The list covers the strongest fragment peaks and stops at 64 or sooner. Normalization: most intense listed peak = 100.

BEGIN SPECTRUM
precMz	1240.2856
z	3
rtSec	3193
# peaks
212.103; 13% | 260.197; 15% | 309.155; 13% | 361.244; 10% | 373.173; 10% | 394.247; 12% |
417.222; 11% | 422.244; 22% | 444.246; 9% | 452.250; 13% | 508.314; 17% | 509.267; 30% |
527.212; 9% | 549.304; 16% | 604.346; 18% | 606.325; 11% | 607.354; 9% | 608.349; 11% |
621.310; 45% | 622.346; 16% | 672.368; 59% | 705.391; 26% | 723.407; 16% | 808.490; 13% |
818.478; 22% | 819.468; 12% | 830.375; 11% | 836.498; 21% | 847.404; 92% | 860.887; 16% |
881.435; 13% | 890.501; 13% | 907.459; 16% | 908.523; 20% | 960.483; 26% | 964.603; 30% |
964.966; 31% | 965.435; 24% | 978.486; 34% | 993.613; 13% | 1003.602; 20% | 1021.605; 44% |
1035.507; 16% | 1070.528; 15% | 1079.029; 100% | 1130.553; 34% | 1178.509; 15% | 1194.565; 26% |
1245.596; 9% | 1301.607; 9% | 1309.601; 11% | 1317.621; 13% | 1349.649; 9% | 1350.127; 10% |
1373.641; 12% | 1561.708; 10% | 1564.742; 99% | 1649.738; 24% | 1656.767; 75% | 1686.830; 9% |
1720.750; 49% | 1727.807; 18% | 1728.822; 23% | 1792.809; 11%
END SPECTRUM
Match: K(cam)PPNLSITIPPPEKETQAPGEQDSM(ox)LPEGFQNR - 0.30
Identified fragments: PPN internal 309.155 | y3 417.222 | PPEK internal 452.250 | PGEQD internal 527.212 | PPPEK internal 549.304 | b5 607.354 | b11++ 608.349 | y5 621.310 | y7-NH3 830.375 | y7 847.404 | y15++ 860.887 | b8-H2O 890.501 | b8 908.523 | y8 960.483 | a9 993.613 | b9-H2O 1003.602 | b9 1021.605 | y10-CH4SO 1130.553 | y10 1194.565 | y11 1309.601 | y24-CH4SO++ 1317.621 | y24++ 1349.649 | y12-CH4SO 1373.641 | y15-CH4SO 1656.767 | y15 1720.750 | y16-CH4SO 1727.807 | y16-CH4SO isotope 1728.822

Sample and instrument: Organism of origin: Homo sapiens. The sample: material: cells (anti-HA immunoprecipitate); genotype: HA-iRhom2 wild type; treatment: KRAS G12V expression; medium: DMEM high glucose with 10% FBS; extract: anti-HA pull-down, on-bead tryptic digest. Peptides were produced with trypsin as the protease. For these measurements the instrument was Q Exactive and fragmentation was done by HCD.